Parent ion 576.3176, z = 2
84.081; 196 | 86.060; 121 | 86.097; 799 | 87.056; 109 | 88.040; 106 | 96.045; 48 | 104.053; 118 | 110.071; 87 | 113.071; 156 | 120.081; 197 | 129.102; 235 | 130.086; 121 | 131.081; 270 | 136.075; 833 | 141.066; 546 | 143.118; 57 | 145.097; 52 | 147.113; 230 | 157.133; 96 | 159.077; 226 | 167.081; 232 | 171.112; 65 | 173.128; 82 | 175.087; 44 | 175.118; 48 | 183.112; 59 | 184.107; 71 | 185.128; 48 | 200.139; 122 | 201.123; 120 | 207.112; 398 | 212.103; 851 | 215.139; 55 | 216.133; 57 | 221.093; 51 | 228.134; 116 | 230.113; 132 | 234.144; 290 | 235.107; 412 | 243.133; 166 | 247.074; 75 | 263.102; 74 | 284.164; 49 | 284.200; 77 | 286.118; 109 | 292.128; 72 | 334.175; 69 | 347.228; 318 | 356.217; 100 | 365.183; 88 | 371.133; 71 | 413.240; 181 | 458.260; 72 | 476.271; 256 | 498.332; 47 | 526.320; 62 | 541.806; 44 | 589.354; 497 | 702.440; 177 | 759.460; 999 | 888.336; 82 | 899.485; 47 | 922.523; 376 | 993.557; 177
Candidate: GTAYGILELSK 99%
Calculated mass: 1150.6234 Da
Error: -2.4 ppm
Bond coverage: 9 of 10
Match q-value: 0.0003
Measured neutral mass: 1150.621 Da
Order not shown by the fragments: G1-T2
Peak identities: imm. K-17 84.081; imm. L/I 86.097; y1-18 129.102; y1-17 130.086; a2 131.081; imm. Y 136.075; b2-18 141.066; int GI-28 143.118; y1 147.113; b2 159.077; int GI 171.112; int LS-28 173.128; int LS-18 183.112; int LS 201.123; int AY-28 207.112; b3-18 212.103; int LE-28 215.139; y2-18 216.133; int YG 221.093; b3 230.113; y2 234.144; int AY 235.107; int LE 243.133; int AYG 292.128; int YGI 334.175; y3 347.228; int ILE 356.217; int GILE 413.240; y4-18 458.260; y4 476.271; y5 589.354; y6 702.440; y7 759.460; y8 922.523; y9 993.557

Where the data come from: The analysed material came from Segatella baroniae B14. Conditions of this sample: strain: B14; material: cells; medium: M2-B. Peptides were generated by digestion with trypsin. The fragmentation method was HCD, and the measurements were made on Q Exactive HF.